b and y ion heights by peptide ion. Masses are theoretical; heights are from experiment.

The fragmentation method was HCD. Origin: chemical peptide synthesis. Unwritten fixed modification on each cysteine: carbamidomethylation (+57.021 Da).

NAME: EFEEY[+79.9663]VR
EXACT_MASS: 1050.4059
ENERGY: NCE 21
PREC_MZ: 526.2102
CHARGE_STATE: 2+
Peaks
175.119:160 "y1"
274.187:280 "y2"
277.118:170 "b2"
323.633:30 "y4++"
388.155:719 "y5++"
406.161:20 "b3"
461.689:130 "y6++"
517.217:999 "y3"
646.260:849 "y4"
775.302:310 "y5"
922.371:20 "y6"

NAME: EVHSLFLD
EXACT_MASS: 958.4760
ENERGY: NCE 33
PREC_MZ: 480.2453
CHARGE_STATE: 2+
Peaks
134.045:770 "y1"
229.118:48 "b2"
247.129:385 "y2"
366.177:445 "b3"
453.209:530 "b4"
566.293:698 "b5"
713.362:999 "b6"

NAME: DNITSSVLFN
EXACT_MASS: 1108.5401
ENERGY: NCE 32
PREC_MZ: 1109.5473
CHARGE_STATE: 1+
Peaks
133.061:80 "y1"
230.077:999 "b2"
280.129:340 "y2"
343.161:879 "b3"
393.213:70 "y3"
444.209:829 "b4"
531.241:80 "b5"
618.273:130 "b6"
717.341:250 "b7"
830.425:120 "b8"

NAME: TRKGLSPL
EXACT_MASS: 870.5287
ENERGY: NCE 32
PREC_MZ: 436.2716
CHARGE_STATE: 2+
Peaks
132.102:20 "y1"
229.155:999 "y2"
258.156:30 "b2"
316.187:90 "y3"
322.198:30 "b6++"
370.724:190 "b7++"
386.251:30 "b3"
443.272:40 "b4"
556.357:180 "b5"
614.387:30 "y6"
643.389:500 "b6"

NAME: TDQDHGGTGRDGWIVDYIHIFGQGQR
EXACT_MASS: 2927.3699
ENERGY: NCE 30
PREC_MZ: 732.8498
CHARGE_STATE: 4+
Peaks
175.119:39 "y1"
217.082:39 "b2"
345.140:20 "b3"
360.199:39 "y3"
460.167:39 "b4"
471.749:294 "y8++"
488.258:39 "y4"
528.291:39 "y9++"
545.279:313 "y5"
570.737:20 "b11++"
597.226:59 "b5"
609.823:98 "y10++"
667.336:20 "y11++"
692.347:999 "y6"
708.656:294 "b19+++"
716.870:39 "y12++"
746.351:78 "b20+++"
748.829:137 "b14++"
759.050:39 "y20+++"
773.412:20 "y13++"
778.058:176 "y21+++"
798.363:59 "b15++"
805.432:509 "y7"
823.744:118 "y22+++"
855.877:607 "b16++"
862.086:59 "y23+++"
937.409:411 "b17++"
942.490:235 "y8"
993.951:313 "b18++"
1055.574:20 "y9"
1062.480:39 "b19++"

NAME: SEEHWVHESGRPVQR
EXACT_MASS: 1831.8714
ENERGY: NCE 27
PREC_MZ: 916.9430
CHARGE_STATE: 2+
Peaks
175.119:340 "y1"
483.183:140 "b4"
499.299:340 "y4"
669.263:170 "b5"
675.855:120 "y11++"
744.384:999 "y12++"
768.331:200 "b6"
799.453:230 "y7"
808.906:699 "y13++"
905.390:110 "b7"
928.496:60 "y8"
1034.433:190 "b8"
1065.555:110 "y9"
1334.587:130 "b11"
1658.767:80 "b14"

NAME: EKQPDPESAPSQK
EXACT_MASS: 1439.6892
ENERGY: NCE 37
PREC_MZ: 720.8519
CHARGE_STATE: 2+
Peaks
147.113:60 "y1"
258.145:310 "b2"
275.171:90 "y2"
362.203:90 "y3"
386.203:829 "b3"
422.214:80 "y8++"
459.256:999 "y4"
528.254:10 "y10++"
530.293:160 "y5"
583.770:70 "b11++"
598.283:40 "b5"
617.325:250 "y6"
746.368:40 "y7"
843.421:849 "y8"
958.448:60 "y9"
982.448:10 "b9"
1055.500:549 "y10"
1166.532:80 "b11"

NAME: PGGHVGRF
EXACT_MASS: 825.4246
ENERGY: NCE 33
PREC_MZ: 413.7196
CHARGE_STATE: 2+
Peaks
155.081:170 "b2"
166.086:40 "y1"
212.103:70 "b3"
308.172:310 "y5++"
322.187:20 "y2"
336.682:150 "y6++"
349.162:170 "b4"
365.193:310 "y7++"
379.209:360 "y3"
448.230:50 "b5"
478.277:599 "y4"
505.252:10 "b6"
615.336:120 "y5"
672.358:280 "y6"
729.379:999 "y7"

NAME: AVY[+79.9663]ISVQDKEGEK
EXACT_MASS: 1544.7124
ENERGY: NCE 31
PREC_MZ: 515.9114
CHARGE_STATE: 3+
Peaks
147.113:230 "y1"
171.113:210 "b2"
333.177:140 "y3"
353.174:30 "y6++"
414.142:290 "b3"
417.204:40 "y7++"
462.219:130 "y4"
466.738:90 "y8++"
510.254:509 "y9++"
527.227:70 "b4"
566.796:270 "y10++"
590.314:150 "y5"
614.259:120 "b5"
688.311:999 "y11++"
705.341:320 "y6"
737.845:190 "y12++"
833.400:330 "y7"
932.468:140 "y8"
1019.500:440 "y9"
1132.584:30 "y10"

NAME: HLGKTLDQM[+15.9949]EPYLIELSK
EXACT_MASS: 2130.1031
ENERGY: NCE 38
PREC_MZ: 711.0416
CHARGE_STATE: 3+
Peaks
147.113:320 "y1"
234.145:699 "y2"
251.150:999 "b2"
269.161:30 "b5++"
308.172:50 "b3"
347.229:280 "y3"
383.216:90 "b7++"
436.267:50 "b4"
476.271:380 "y4"
481.781:40 "y8++"
537.314:50 "b5"
585.285:120 "b10++"
589.356:270 "y5"
633.811:120 "b11++"
650.398:50 "b6"
683.850:40 "y11++"
702.440:220 "y6"
715.343:110 "b12++"
765.425:210 "b7"
771.885:40 "b13++"
828.427:40 "b14++"
865.503:160 "y7"
893.484:90 "b8"
962.556:490 "y8"
1091.598:60 "y9"
1169.562:50 "b10"